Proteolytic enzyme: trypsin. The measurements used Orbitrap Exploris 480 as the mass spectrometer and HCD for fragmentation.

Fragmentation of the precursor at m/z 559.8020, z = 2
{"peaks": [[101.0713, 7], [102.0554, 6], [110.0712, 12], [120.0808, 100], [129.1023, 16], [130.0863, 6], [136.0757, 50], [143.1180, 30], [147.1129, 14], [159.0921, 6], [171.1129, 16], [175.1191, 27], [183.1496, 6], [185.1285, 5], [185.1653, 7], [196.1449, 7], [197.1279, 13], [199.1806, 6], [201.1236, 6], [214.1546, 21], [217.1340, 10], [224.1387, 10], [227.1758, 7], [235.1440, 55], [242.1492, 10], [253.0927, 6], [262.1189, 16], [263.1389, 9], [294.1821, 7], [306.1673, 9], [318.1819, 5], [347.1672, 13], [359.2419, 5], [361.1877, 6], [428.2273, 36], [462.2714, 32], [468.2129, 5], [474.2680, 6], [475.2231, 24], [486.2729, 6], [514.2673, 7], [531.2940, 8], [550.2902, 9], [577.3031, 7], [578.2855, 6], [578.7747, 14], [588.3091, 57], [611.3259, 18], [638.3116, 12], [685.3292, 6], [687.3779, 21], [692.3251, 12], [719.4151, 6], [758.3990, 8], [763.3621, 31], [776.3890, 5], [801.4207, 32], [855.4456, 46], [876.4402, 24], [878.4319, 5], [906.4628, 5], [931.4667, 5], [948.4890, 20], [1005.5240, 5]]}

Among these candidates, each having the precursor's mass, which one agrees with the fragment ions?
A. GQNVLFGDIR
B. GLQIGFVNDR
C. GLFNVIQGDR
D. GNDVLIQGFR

C - GLFNVIQGDR. Series b and y, matched ions: 2 for A, 4 for B, 10 for C and 3 for D.

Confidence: very high
Peak identities: Imm-Q = 101.07 | Imm-F = 120.08 | a2 = 143.12 | b2 = 171.11 | y1 = 175.12 | b3 = 318.18 | y3 = 347.17 | int(FNV) = 361.19 | int(LFNV) = 474.27 | y4 = 475.22 | b5-NH3 = 514.27 | b5 = 531.29 | y5 = 588.31 | y6 = 687.38 | y7 = 801.42 | y8-NH3 = 931.47 | y8 = 948.49